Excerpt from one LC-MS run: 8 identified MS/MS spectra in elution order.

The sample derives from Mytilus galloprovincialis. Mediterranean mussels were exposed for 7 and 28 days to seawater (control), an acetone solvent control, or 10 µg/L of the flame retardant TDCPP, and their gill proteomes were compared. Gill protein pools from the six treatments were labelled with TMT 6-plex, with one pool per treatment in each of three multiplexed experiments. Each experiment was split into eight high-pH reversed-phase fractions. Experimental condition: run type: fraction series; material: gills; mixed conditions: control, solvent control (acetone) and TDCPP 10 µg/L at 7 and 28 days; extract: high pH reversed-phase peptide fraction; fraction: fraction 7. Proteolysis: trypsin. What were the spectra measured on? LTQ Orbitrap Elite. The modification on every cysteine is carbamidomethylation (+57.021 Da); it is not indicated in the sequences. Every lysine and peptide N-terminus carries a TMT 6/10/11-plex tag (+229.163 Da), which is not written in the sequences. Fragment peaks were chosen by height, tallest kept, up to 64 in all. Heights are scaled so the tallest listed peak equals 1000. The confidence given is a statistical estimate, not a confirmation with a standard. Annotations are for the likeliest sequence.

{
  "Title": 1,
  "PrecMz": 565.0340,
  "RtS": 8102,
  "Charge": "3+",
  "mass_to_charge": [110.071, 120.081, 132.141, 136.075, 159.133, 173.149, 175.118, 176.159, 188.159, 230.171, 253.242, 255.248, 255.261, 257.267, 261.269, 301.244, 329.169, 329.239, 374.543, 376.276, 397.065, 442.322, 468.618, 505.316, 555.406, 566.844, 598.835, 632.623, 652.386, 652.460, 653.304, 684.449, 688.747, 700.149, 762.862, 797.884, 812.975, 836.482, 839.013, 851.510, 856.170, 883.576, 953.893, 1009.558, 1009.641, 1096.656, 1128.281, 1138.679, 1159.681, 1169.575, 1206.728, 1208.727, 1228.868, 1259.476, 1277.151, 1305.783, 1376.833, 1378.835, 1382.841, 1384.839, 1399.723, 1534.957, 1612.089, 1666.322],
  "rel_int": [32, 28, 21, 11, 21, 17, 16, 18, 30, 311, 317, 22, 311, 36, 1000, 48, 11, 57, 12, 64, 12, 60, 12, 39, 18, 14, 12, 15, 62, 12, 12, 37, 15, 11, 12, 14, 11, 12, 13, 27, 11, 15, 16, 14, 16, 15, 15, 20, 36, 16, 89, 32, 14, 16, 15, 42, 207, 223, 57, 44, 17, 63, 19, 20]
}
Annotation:
| m/z | ion |
|---|---|
| 376.276 | y1+ |
| 505.316 | y2+ |
| 652.386 | y3+ |
| 1009.641 | y4+ |
| 1138.679 | y5+ |
| 329.239 | b1+ |
| 442.322 | b2+ |
| 555.406 | b3+ |
| 684.449 | b4+ |
| 301.244 | a1+ |
| 120.081 | imm. F |
| 230.171 | whole tag |
Putative peptide: VLLEKFEK
How sure: probable, 90%
Species: Mytilus galloprovincialis

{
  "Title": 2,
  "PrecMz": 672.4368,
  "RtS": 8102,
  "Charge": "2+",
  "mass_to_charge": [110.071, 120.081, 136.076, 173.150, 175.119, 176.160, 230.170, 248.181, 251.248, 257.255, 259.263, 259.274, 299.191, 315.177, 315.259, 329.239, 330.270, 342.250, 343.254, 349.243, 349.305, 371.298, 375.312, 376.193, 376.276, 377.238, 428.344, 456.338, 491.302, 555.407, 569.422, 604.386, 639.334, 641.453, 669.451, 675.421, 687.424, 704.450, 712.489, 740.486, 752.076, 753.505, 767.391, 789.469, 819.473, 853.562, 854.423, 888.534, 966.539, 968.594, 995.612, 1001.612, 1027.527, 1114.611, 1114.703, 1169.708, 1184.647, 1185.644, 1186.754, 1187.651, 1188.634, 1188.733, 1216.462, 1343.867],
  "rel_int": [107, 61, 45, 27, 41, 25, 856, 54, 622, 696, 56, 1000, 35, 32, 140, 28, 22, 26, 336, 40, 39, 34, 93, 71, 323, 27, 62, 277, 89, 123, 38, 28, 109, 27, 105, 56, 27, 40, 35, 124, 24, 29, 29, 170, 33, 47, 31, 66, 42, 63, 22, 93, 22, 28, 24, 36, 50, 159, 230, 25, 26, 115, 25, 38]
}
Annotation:
| m/z | ion |
|---|---|
| 376.276 | y1+ |
| 491.302 | y2+ |
| 604.386 | y3+ |
| 888.534 | y6+ |
| 1001.612 | y7+ |
| 343.254 | b1+ |
| 456.338 | b2+ |
| 569.422 | b3+ |
| 740.486 | b5+ |
| 853.562 | b6+ |
| 968.594 | b7+ |
| 315.259 | a1+ |
| 428.344 | a2+ |
| 712.489 | a5+ |
| 1343.867 | precursor+ |
| 230.170 | whole tag |
Putative peptide: IILNGLDK
How sure: confident, 98%
Species: Mytilus galloprovincialis

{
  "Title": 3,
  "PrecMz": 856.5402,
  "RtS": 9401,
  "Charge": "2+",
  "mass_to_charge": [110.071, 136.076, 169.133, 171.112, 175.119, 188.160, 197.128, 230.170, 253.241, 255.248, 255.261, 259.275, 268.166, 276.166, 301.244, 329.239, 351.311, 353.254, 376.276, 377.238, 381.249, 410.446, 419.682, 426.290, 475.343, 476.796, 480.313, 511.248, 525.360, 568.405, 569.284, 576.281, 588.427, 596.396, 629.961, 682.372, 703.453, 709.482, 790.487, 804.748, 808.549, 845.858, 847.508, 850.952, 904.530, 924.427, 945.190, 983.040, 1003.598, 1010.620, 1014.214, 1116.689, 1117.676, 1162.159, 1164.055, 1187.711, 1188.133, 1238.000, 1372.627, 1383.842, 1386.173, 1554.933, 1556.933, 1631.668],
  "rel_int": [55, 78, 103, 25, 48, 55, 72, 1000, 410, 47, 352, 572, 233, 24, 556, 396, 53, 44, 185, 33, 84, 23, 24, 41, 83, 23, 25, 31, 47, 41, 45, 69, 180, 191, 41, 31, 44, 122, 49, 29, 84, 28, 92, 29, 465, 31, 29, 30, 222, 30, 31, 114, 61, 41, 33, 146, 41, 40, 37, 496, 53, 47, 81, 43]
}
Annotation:
| m/z | ion |
|---|---|
| 376.276 | y1+ |
| 475.343 | y2+ |
| 588.427 | y3+ |
| 703.453 | y4+ |
| 790.487 | y5+ |
| 847.508 | y6+ |
| 904.530 | y7+ |
| 1003.598 | y8+ |
| 1116.689 | y9+ |
| 1187.711 | y10+ |
| 1383.842 | y12+ |
| 329.239 | b1+ |
| 426.290 | b2+ |
| 525.360 | b3+ |
| 596.396 | b4+ |
| 709.482 | b5+ |
| 808.549 | b6+ |
| 301.244 | a1+ |
| 568.405 | a4+ |
| 169.133 | int(PV-CO) |
| 171.112 | int(VA) |
| 197.128 | int(PV) |
| 268.166 | int(PVA) |
| 381.249 | int(PVAL) |
| 230.170 | whole tag |
Putative peptide: VPVALVGGSDLVK
How sure: confident, 99%
Species: Mytilus galloprovincialis

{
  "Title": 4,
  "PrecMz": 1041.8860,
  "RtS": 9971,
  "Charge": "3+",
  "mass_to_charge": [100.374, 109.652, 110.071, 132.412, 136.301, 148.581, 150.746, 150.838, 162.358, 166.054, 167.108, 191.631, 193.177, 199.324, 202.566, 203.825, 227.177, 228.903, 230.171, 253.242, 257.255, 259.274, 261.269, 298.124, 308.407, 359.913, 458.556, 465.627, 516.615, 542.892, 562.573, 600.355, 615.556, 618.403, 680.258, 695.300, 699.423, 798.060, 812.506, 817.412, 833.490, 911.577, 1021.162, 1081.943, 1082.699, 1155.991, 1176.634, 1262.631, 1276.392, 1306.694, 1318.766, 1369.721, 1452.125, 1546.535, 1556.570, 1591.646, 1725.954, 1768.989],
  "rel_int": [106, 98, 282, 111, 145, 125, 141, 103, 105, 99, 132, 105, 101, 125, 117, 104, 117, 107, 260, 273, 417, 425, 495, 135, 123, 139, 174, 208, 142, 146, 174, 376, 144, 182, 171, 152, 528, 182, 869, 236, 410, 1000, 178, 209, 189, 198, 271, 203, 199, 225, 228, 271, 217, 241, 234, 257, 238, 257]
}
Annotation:
| m/z | ion |
|---|---|
| 618.403 | y3+ |
| 833.490 | y6+ |
| 1306.694 | y11+ |
| 600.355 | b4+ |
| 699.423 | b5+ |
| 812.506 | b6+ |
| 911.577 | b7+ |
| 110.071 | imm. H |
| 230.171 | whole tag |
Putative peptide: IAADVIVHPTSSSFYMGGEVGSAIEK
How sure: probable, 90%

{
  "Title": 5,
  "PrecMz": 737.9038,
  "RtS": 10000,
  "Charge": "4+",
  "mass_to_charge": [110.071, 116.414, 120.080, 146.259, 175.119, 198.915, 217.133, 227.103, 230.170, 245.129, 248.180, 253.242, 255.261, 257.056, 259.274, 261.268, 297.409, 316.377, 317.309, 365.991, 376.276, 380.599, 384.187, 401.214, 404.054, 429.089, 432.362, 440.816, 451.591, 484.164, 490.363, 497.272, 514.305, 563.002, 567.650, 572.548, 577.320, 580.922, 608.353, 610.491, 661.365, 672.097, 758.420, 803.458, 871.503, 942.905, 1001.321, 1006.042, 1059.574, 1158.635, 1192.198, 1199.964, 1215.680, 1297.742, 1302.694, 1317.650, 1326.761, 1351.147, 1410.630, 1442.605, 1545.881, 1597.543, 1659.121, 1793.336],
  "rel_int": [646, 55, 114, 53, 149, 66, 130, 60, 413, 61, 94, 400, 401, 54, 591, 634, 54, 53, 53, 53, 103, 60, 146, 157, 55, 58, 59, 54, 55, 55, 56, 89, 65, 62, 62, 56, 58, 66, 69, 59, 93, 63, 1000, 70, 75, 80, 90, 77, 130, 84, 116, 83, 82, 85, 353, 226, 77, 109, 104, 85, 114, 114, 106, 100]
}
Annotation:
| m/z | ion |
|---|---|
| 175.119 | y1+ |
| 401.214 | y3+ |
| 514.305 | y4+ |
| 661.365 | y5+ |
| 758.420 | y6+ |
| 871.503 | y7+ |
| 1059.574 | y9+ |
| 1158.635 | y10+ |
| 1215.680 | y11+ |
| 1302.694 | y12+ |
| 384.187 | y3-NH3+ |
| 497.272 | y4-NH3+ |
| 110.071 | imm. H |
| 120.080 | imm. F |
| 230.170 | whole tag |
Putative peptide: YSELFKDPAHSGVTSIPFLPER
How sure: probable, 90%
Species: Mytilus galloprovincialis

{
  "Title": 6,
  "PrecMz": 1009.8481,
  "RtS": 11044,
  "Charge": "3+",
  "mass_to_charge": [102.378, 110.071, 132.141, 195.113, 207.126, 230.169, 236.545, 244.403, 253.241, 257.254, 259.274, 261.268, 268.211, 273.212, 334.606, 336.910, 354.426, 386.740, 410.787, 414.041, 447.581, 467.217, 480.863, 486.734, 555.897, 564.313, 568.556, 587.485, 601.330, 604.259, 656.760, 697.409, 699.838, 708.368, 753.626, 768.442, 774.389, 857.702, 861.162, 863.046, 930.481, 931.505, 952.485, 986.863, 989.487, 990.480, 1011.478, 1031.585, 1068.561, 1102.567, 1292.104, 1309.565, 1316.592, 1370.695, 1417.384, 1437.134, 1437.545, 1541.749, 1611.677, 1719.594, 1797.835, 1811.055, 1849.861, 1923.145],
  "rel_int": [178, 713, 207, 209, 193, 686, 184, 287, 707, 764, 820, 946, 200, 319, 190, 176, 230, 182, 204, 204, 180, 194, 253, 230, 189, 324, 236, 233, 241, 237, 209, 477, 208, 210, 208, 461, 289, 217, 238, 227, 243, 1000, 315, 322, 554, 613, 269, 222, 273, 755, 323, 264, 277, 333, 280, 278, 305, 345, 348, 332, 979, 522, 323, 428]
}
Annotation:
| m/z | ion |
|---|---|
| 697.409 | y4+ |
| 768.442 | y5+ |
| 931.505 | y6+ |
| 1068.561 | y7+ |
| 774.389 | b5+ |
| 989.487 | b7+ |
| 1102.567 | b8+ |
| 1541.749 | b12-H2O+ |
| 273.212 | a1+ |
| 110.071 | imm. H |
| 230.169 | whole tag |
Putative peptide: AWGTETNILDDNVGMIHYASSFK
How sure: probable, 90%
Species: Mytilus galloprovincialis

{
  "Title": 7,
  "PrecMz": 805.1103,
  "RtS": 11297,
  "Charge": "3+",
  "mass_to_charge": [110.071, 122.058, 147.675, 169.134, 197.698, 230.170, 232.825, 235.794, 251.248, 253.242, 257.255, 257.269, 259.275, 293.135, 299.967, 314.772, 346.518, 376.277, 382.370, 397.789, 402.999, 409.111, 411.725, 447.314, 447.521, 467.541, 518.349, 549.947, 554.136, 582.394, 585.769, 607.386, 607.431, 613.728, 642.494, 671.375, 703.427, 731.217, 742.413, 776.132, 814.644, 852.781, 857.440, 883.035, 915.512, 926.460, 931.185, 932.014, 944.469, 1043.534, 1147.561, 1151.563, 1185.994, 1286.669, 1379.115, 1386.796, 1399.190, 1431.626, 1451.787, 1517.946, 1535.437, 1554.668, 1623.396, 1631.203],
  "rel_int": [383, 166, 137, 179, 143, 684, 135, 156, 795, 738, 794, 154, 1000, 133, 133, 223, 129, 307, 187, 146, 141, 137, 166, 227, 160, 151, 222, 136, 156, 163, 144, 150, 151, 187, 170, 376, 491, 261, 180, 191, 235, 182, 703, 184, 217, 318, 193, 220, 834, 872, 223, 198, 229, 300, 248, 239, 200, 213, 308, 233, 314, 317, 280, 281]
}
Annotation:
| m/z | ion |
|---|---|
| 376.277 | y1+ |
| 447.314 | y2+ |
| 518.349 | y3+ |
| 703.427 | y5+ |
| 671.375 | b3+ |
| 742.413 | b4+ |
| 857.440 | b5+ |
| 944.469 | b6+ |
| 1043.534 | b7+ |
| 915.512 | y7-NH3+ |
| 926.460 | b6-H2O+ |
| 230.170 | whole tag |
Putative peptide: FFFADSVIEPVQTGQAAK
How sure: confident, 99%
Species: Mytilus galloprovincialis

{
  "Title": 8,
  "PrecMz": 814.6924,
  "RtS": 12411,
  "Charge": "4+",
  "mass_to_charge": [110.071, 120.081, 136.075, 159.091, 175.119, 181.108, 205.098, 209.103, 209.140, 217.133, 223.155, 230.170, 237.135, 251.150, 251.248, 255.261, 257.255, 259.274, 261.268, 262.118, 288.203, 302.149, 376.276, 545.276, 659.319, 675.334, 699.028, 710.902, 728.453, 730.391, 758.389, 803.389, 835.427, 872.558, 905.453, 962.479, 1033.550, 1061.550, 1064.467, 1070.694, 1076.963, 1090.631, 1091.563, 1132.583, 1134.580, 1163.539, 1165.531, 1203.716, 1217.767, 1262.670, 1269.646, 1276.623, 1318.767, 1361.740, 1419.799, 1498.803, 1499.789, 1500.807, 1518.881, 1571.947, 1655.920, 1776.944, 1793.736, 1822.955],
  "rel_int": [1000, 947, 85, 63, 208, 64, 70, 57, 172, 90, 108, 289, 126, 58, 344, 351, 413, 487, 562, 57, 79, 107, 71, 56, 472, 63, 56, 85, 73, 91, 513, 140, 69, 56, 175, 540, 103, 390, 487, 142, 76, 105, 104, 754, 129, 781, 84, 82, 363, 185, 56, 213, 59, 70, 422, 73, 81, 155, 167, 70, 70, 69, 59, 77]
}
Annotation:
| m/z | ion |
|---|---|
| 175.119 | y1+ |
| 288.203 | y2+ |
| 675.334 | y5+ |
| 803.389 | y6+ |
| 1064.467 | y8+ |
| 1163.539 | y9+ |
| 1276.623 | y10+ |
| 872.558 | b4+ |
| 1070.694 | b6+ |
| 1217.767 | b7+ |
| 302.149 | int(PFG) |
| 120.081 | imm. F |
| 230.170 | whole tag |
Putative peptide: AVKDVVFPFGFSNLIVTCQEEEIR
How sure: probable, 90%